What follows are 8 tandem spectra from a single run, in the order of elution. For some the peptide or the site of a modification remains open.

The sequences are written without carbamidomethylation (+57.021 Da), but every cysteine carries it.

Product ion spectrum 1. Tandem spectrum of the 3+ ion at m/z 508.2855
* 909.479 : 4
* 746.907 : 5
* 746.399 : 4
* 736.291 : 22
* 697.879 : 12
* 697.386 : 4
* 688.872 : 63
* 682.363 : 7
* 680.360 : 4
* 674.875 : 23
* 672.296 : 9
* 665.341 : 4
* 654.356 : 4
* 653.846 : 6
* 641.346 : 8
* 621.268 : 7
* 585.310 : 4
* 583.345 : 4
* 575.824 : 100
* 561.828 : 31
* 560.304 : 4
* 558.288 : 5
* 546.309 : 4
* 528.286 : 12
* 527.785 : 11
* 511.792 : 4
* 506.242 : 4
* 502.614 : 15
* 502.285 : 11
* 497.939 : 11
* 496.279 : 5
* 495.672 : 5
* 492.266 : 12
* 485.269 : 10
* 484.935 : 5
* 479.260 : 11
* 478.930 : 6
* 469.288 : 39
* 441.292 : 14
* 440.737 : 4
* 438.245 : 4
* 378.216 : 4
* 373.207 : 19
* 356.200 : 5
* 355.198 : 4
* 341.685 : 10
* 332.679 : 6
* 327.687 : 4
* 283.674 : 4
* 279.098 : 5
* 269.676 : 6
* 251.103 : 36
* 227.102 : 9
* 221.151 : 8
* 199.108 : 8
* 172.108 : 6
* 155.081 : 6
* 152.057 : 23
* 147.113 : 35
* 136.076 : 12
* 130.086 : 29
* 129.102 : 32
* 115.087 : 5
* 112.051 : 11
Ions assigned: 129.102 y1-H2O+, 130.086 y1-NH3+, 147.113 y1+, 155.081 internal PG, 199.108 internal PE-CO, 227.102 internal PE, 283.674 b6++, 355.198 y3-H2O+, 356.200 b4+, 373.207 y3+, 441.292 a5+, 469.288 b5+, 479.260 y9++, 502.285 p-H2O+++, 502.614 p-NH3+++, 511.792 b11++, 527.785 y10++, 528.286 y10++ 13C, 558.288 y5+, 575.824 b12++, 641.346 y13++, 680.360 b14-NH3++, 688.872 b14++
First choice: GR(+28.03)GGIPGTGR(+28.03)GQPEK 85%

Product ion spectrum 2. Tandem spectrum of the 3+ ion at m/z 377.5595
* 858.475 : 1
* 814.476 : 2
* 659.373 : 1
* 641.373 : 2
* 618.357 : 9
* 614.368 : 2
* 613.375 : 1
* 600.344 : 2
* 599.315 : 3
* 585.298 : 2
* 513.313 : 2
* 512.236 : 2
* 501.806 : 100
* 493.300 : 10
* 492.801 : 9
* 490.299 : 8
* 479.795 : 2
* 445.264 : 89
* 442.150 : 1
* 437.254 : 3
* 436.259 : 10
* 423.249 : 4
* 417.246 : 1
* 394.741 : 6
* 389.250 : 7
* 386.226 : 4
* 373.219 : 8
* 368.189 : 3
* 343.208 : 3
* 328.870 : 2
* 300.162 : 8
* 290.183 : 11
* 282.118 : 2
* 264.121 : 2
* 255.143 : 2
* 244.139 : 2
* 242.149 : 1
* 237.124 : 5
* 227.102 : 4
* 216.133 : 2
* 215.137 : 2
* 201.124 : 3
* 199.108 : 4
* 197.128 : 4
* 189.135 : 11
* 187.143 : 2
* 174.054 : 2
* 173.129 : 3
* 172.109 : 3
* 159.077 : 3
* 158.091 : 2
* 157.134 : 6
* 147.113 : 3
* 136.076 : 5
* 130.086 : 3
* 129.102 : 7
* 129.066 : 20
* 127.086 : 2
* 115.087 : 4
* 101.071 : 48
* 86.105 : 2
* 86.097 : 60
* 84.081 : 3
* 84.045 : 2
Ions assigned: 86.097 Imm-L/I, 101.071 a2+, 129.066 b2+, 172.109 y1-NH3+, 173.129 internal TV-CO, 187.143 internal IT-CO, 189.135 y1+, 197.128 internal IT-H2O, 201.124 internal TV, 215.137 internal IT, 242.149 b3+, 290.183 y2+, 386.226 y7-NH3++, 389.250 y3+, 394.741 y7++, 436.259 y8-H2O++, 445.264 y8++, 490.299 y4+, 492.801 y9-H2O++, 493.300 y9-H2O++ 13C, 501.806 y9++, 513.313 b5+, 600.344 y6-H2O+, 613.375 a7+, 618.357 y6+, 641.373 b7+
First choice: GAITR(+14.02)GATVTR(+14.02) 90%

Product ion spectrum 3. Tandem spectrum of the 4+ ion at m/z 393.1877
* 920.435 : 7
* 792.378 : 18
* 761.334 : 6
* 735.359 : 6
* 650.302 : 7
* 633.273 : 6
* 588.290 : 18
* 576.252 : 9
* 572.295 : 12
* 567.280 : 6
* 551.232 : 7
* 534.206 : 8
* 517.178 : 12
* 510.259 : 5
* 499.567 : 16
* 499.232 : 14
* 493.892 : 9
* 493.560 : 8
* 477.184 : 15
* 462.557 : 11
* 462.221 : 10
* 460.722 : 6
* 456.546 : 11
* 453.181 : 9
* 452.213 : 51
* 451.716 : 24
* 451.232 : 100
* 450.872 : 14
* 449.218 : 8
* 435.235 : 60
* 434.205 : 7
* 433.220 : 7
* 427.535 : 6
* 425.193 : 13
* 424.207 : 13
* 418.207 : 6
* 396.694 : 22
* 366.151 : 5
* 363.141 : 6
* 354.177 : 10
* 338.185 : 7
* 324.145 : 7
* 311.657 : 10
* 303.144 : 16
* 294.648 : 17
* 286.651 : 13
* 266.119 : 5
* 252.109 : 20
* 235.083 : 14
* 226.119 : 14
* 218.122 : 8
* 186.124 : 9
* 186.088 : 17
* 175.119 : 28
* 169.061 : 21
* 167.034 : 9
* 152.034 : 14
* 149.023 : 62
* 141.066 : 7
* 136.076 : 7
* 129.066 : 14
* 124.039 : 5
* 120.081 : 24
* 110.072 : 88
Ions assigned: 110.072 Imm-H, 120.081 Imm-F, 136.076 Imm-Y, 169.061 b2-NH3+, 175.119 y1+, 186.088 b2+, 226.119 y3++, 252.109 internal NH, 294.648 y4++, 338.185 y2+, 366.151 internal NHN, 396.694 y6++, 424.207 y10+++, 433.220 y3-H2O+, 434.205 y3-NH3+, 451.232 y3+, 452.213 y7-NH3++, 460.722 y7++, 462.221 y11+++, 462.557 y11+++ 13C, 510.259 y8++, 534.206 b5-NH3+, 551.232 b5+, 567.280 y9++, 588.290 y4+, 633.273 b6-NH3+, 650.302 b6+, 735.359 y5+, 761.334 b7-NH3+, 792.378 y6+, 920.435 y7+
First choice: GQNHNVQGFHP(+15.99)YR 65%; GQNHNVQGFH(+15.99)PYR 10%

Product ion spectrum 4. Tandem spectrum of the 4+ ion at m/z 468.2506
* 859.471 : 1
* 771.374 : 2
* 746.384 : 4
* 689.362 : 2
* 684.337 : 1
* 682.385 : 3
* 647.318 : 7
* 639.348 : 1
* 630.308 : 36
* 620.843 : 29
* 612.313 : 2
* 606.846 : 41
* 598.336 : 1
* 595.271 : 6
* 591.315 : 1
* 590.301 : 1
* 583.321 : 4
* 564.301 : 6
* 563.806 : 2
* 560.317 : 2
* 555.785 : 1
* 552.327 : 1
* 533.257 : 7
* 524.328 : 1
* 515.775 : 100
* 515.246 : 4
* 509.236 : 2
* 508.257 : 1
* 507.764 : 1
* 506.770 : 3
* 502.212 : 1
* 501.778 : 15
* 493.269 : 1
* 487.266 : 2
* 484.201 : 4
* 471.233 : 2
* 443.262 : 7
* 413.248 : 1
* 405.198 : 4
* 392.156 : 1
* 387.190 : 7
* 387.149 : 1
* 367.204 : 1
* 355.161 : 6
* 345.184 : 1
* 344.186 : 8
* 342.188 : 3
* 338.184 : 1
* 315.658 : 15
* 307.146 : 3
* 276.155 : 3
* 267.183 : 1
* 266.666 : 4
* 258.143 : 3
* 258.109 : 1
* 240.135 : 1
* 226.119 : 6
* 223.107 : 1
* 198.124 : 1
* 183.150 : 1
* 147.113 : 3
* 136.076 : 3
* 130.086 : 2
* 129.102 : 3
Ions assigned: 129.102 y1-H2O+, 130.086 y1-NH3+, 147.113 y1+, 198.124 b3-H2O++, 226.119 internal PQ, 258.109 internal QE, 258.143 y2-H2O+, 267.183 b2-NH3+, 276.155 y2+, 307.146 y5-NH3++, 315.658 y5++, 342.188 internal GR(+14.02)GG, 344.186 b9+++, 345.184 b5++, 355.161 internal PQE, 387.149 internal QEE, 387.190 y3-H2O+, 405.198 y3+, 413.248 b3+, 484.201 internal PQEE, 487.266 b8++, 506.770 b9-H2O++, 515.246 y4-H2O+, 515.775 b9++, 533.257 y4+, 555.785 b10-NH3++, 560.317 b4+, 564.301 b10++, 591.315 y11++, 620.843 b11++, 630.308 y5+, 689.362 b5+, 746.384 b6+
First choice: LR(+14.02)EFEGR(+14.02)GGPLPQEEK 85%

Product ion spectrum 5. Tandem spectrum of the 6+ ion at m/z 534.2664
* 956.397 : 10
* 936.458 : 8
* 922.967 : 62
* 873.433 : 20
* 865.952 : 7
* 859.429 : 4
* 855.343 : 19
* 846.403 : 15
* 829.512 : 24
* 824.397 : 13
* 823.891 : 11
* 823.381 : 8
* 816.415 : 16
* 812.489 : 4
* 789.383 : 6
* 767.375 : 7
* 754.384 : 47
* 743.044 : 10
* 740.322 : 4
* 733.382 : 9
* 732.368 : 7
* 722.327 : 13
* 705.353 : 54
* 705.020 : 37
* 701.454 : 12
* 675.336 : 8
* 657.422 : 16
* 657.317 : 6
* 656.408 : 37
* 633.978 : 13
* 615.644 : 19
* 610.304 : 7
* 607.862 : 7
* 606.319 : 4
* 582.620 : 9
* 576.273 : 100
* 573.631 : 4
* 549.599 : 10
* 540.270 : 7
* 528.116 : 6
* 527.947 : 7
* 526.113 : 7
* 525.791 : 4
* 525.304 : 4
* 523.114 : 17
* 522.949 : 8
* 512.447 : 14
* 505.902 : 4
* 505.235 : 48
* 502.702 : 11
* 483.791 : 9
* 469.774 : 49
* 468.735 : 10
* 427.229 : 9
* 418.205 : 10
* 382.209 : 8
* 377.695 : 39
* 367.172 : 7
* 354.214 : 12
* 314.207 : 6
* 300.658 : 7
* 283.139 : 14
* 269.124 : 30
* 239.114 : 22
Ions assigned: 269.124 internal PGGG, 382.209 internal PGGGL, 418.205 y3+, 505.235 y4+, 549.599 b18+++, 576.273 y5+, 582.620 b19+++, 610.304 b14-H2O++, 615.644 b20+++, 675.336 y6+, 705.020 b24+++, 705.353 b24+++ 13C, 732.368 y7+, 789.383 y8+, 823.891 b18++, 824.397 b18++ 13C, 846.403 y9+, 873.433 b19++, 922.967 b20++
First choice: GGVAGR(+28.03)GGFAQGGHSQGHVVPGGGLEGGGVASQDR 30%

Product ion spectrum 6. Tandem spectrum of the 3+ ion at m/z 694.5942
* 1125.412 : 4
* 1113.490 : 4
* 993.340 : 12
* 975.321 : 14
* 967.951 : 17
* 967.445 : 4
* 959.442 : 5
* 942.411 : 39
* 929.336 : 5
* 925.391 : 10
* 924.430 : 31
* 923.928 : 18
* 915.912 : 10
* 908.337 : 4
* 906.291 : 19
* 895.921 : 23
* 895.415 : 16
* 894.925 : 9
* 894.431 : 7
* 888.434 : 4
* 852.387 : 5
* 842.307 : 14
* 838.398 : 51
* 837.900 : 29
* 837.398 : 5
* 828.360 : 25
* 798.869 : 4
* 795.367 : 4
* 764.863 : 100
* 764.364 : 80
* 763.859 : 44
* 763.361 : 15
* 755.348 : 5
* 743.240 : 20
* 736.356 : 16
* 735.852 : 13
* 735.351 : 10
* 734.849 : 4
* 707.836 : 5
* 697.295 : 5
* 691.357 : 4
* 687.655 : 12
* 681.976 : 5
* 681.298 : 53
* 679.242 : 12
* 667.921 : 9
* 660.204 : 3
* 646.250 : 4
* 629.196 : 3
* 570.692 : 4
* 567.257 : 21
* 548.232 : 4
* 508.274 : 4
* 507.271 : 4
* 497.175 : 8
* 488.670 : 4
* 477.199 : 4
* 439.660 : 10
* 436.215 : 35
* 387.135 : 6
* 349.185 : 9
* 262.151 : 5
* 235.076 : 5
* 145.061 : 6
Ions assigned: 262.151 y2+, 349.185 y3+, 436.215 y4+, 497.175 b10++, 567.257 y5+, 570.692 b11++, 629.196 b6+, 679.242 b8-CH4SO+, 681.298 y6+, 743.240 b8+, 828.360 y7+, 842.307 y15++, 906.291 b9+, 925.391 y8-NH3+, 929.336 b10-CH4SO+, 942.411 y8+, 975.321 b10-H2O+, 993.340 b10+
First choice: GGHM(+15.99)DDGGYSM(+15.99)NFNMSSSR 75%

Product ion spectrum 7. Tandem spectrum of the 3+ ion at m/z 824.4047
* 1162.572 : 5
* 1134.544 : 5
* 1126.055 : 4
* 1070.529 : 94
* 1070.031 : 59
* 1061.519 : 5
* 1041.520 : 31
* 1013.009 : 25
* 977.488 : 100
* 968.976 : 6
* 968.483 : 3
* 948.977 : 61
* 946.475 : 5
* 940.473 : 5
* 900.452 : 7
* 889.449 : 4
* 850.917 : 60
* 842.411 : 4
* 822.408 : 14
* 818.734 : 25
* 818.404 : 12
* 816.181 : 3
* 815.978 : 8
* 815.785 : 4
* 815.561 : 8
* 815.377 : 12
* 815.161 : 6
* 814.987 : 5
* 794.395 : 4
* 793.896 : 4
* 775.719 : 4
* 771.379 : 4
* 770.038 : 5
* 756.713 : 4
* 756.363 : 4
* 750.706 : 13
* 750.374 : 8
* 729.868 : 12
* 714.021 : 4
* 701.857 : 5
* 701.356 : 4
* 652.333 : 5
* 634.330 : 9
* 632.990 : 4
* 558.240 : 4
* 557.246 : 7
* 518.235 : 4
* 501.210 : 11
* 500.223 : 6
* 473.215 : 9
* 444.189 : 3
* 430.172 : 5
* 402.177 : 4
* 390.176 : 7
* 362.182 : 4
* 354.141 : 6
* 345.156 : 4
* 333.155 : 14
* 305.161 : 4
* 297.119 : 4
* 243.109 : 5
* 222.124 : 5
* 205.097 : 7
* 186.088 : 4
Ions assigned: 186.088 internal GQ, 205.097 b2+, 243.109 internal GQG, 305.161 a3+, 333.155 b3+, 362.182 a4+, 390.176 b4+, 430.172 b5-NH3+, 500.223 b6-H2O+, 501.210 b6-NH3+, 518.235 b6+, 557.246 b7-H2O+, 634.330 y6+, 701.356 y14++, 701.857 y14++ 13C, 729.868 y15++, 771.379 b9+, 793.896 y16++, 794.395 y16++ 13C, 818.404 p-H2O+++, 818.734 p-NH3+++, 822.408 y17++, 842.411 y18-NH3++, 850.917 y18++, 889.449 y9+, 900.452 y19++, 940.473 y20-NH3++, 946.475 y10+, 948.977 y20++, 968.483 y21-H2O++, 968.976 y21-NH3++, 977.488 y21++, 1013.009 y22++, 1041.520 y23++, 1061.519 y24-NH3++, 1070.031 y24++, 1070.529 y24++ 13C, 1134.544 y12+, 1162.572 y26++
First choice: FGQGGAGPVGGQGPR(+14.02)GMGPGTPAGYGR(+14.02) 85%

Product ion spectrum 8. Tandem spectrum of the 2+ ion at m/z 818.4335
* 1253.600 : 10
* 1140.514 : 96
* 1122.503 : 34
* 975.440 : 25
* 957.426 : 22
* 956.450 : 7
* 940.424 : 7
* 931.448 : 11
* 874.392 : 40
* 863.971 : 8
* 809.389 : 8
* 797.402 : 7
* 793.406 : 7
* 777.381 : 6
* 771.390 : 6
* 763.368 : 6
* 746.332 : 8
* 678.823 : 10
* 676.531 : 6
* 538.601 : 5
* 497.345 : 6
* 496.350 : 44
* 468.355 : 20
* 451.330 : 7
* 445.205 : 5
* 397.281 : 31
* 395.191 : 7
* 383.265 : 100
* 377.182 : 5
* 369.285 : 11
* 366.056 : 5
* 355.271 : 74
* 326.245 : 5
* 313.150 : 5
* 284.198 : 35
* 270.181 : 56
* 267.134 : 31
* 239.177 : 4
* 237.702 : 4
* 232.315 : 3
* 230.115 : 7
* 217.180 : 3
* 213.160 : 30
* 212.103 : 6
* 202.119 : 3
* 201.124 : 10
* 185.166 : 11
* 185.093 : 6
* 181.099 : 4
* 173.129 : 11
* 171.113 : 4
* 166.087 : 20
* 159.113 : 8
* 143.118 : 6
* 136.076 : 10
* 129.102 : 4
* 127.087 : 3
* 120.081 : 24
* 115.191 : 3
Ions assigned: 120.081 Imm-F, 143.118 internal LG-CO, 166.087 y1+, 171.113 internal LG, 185.093 internal PS, 185.166 a2+, 202.119 internal QT-CO, 212.103 internal QT-H2O, 213.160 b2+, 230.115 internal QT, 267.134 y2+, 270.181 b3+, 284.198 internal LGI, 355.271 a4+, 377.182 y3-H2O+, 383.265 b4+, 395.191 y3+, 397.281 internal LGII, 445.205 internal TSQQ, 468.355 a5+, 496.350 b5+, 1122.503 y11-H2O+, 1140.514 y11+, 1253.600 y12+
First choice: VLGIIPSSTGTSQQTF 99%

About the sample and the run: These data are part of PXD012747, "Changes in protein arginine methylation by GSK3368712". The origin of the sample is Homo sapiens. Urea lysis, reduction, alkylation, trypsin digestion, C18 desalting; immunoaffinity enrichment (MethylScan) with mono-methyl, asymmetric and symmetric dimethyl arginine motif antibodies; STAGE tip cleanup, secondary trypsin digest; label-free LC-MS/MS on Orbitrap Fusion Lumos. Enzymatic digestion was performed using trypsin. The method of fragmentation was HCD.